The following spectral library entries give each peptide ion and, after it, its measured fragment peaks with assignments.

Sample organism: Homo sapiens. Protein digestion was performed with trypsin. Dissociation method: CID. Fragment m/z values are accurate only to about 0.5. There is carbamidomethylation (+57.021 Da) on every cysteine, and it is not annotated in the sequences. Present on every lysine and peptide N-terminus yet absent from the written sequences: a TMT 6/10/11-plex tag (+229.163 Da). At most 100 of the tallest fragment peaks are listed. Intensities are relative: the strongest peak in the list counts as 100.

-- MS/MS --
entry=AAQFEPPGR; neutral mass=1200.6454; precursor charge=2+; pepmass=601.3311
230.21 ... 4
269.21 ... 2
270.19 ... 3
273.28 ... 2 "a(1)"
301.24 ... 4 "b(1)"
344.19 ... 1
366.20 ... 6
367.12 ... 2
372.26 ... 4 "b(2)"
392.25 ... 1
408.24 ... 7 "y(4)-H2O"
409.24 ... 8 "y(4)-NH3"
426.24 ... 94 "y(4)"
427.24 ... 12 "y(4) 13C"
432.32 ... 2
435.95 ... 1
472.35 ... 2
473.32 ... 1
500.32 ... 9 "b(3)"
501.27 ... 2 "b(3) 13C"
502.36 ... 1
555.22 ... 1
573.06 ... 1
579.02 ... 1
580.18 ... 3
583.30 ... 3
590.16 ... 1
592.45 ... 6 "prec-H2O++"
593.32 ... 2
619.45 ... 2
626.99 ... 2
647.32 ... 8 "b(4)"
648.33 ... 2 "b(4) 13C"
702.43 ... 4 "y(6)"
703.44 ... 2 "y(6) 13C"
731.60 ... 1
748.42 ... 12 "a(5)"
749.29 ... 3
771.41 ... 2
775.68 ... 3
776.40 ... 100 "b(5)"
777.37 ... 28 "b(5) 13C"
778.33 ... 2
813.39 ... 1
830.45 ... 4 "y(7)"
831.42 ... 1 "y(7) 13C"
870.61 ... 1
873.39 ... 2
901.41 ... 6 "y(8)"
902.38 ... 3 "y(8) 13C"
972.46 ... 2
973.45 ... 1
1027.46 ... 3 "b(8)"
1028.47 ... 1 "b(8) 13C"
1029.58 ... 1
1043.43 ... 2
1044.49 ... 7
1045.50 ... 5
1046.52 ... 4
1047.43 ... 5
1048.48 ... 2
How sure: confident

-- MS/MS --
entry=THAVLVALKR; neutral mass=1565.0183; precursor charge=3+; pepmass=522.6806
230.23 ... 11
270.23 ... 6
278.23 ... 5
305.75 ... 6
319.68 ... 11 "b(4)++"
331.26 ... 5 "b(1)"
376.30 ... 37 "b(5)++"
379.24 ... 7
397.37 ... 5
398.27 ... 6
404.26 ... 7
408.32 ... 6
411.48 ... 8
425.58 ... 11
433.42 ... 9
443.63 ... 8
447.18 ... 8
448.10 ... 6
450.34 ... 7
456.35 ... 6
460.60 ... 10
462.40 ... 12
464.89 ... 7
466.02 ... 5
468.26 ... 5 "b(2)"
470.11 ... 6
470.91 ... 21
473.34 ... 12
474.80 ... 6
477.41 ... 8
478.79 ... 35
479.52 ... 24
480.68 ... 29
482.49 ... 5
489.15 ... 8
490.24 ... 10
492.06 ... 7
495.37 ... 5
496.92 ... 6
497.95 ... 7
498.93 ... 8
500.13 ... 9
501.15 ... 13
502.16 ... 32
503.33 ... 5
504.25 ... 9
505.27 ... 24
506.23 ... 7
507.10 ... 20
508.27 ... 34
509.49 ... 5
510.89 ... 27
511.71 ... 22
512.64 ... 37
513.97 ... 46
514.81 ... 5
515.50 ... 6
516.86 ... 84 "prec-H2O+++"
528.06 ... 11
538.53 ... 5
539.40 ... 11 "b(3)"
540.40 ... 5
542.45 ... 6
545.43 ... 5
546.41 ... 7
547.38 ... 5
549.70 ... 9
550.37 ... 5
582.91 ... 6
585.54 ... 9
594.42 ... 19
595.48 ... 8
596.42 ... 8
603.38 ... 5
604.31 ... 6
605.23 ... 6
613.31 ... 8
618.63 ... 17 "y(9)++"
628.48 ... 6
635.89 ... 24
638.22 ... 7
641.33 ... 5
644.79 ... 40
645.68 ... 5
653.52 ... 10
659.67 ... 6
669.20 ... 23
682.60 ... 6
687.17 ... 5
688.28 ... 6
696.60 ... 44 "b(9)++"
697.48 ... 9
699.45 ... 7
705.12 ... 100
706.15 ... 69
707.06 ... 15
716.38 ... 6
717.55 ... 11
718.29 ... 5
718.92 ... 6
How sure: confident

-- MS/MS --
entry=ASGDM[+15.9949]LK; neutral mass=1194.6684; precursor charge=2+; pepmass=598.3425
229.26 ... 6
230.22 ... 35
231.27 ... 4
273.28 ... 10 "a(1)"
301.26 ... 17 "b(1)"
329.39 ... 7
330.37 ... 7
360.35 ... 3 "a(2)"
369.35 ... 4
374.37 ... 4
376.32 ... 42 "y(1)"
377.30 ... 6 "y(1) 13C"
388.30 ... 10 "b(2)"
389.45 ... 3 "b(2) 13C"
390.40 ... 3
391.34 ... 81
392.32 ... 100
393.32 ... 3
398.24 ... 4
444.83 ... 3
454.34 ... 5
455.44 ... 3
461.45 ... 3
462.57 ... 3
463.39 ... 3
471.39 ... 4 "y(2)-H2O"
483.46 ... 3
487.40 ... 3
489.29 ... 17 "y(2)"
498.75 ... 3
500.17 ... 3
505.35 ... 20
506.40 ... 3
507.97 ... 3
519.99 ... 7
521.46 ... 7
528.15 ... 2
532.33 ... 3
537.38 ... 3
538.26 ... 3
544.64 ... 3
545.87 ... 3
552.04 ... 3
560.33 ... 20 "b(4)"
561.33 ... 6 "b(4) 13C"
562.59 ... 3
565.20 ... 4
566.26 ... 12
567.17 ... 5
569.07 ... 3
571.79 ... 5
573.67 ... 3
574.56 ... 4
575.49 ... 6
576.53 ... 24
577.44 ... 19
578.30 ... 4
580.39 ... 24
581.26 ... 4
583.51 ... 13
586.52 ... 3
587.39 ... 3
588.51 ... 3
589.47 ... 59 "prec-H2O++"
590.36 ... 6
592.57 ... 3
636.36 ... 23 "y(3)"
637.35 ... 6 "y(3) 13C"
663.28 ... 4
691.33 ... 14
692.33 ... 5
695.60 ... 3
707.42 ... 24 "b(5)"
708.47 ... 6 "b(5) 13C"
734.37 ... 3 "y(4)-NH3"
739.48 ... 3
790.48 ... 3 "y(5)-H2O"
792.38 ... 4
808.41 ... 20 "y(5)"
809.51 ... 6 "y(5) 13C"
810.45 ... 3
818.67 ... 9
820.41 ... 38 "b(6)"
821.38 ... 10 "b(6) 13C"
838.37 ... 10
839.39 ... 4
895.44 ... 47 "y(6)"
896.40 ... 13 "y(6) 13C"
966.51 ... 24
967.55 ... 6
1020.50 ... 5
1021.49 ... 6
1022.66 ... 3
1023.56 ... 4
1037.54 ... 23
1038.49 ... 49
1039.47 ... 48
1040.50 ... 40
1041.48 ... 42
1042.46 ... 11
How sure: confident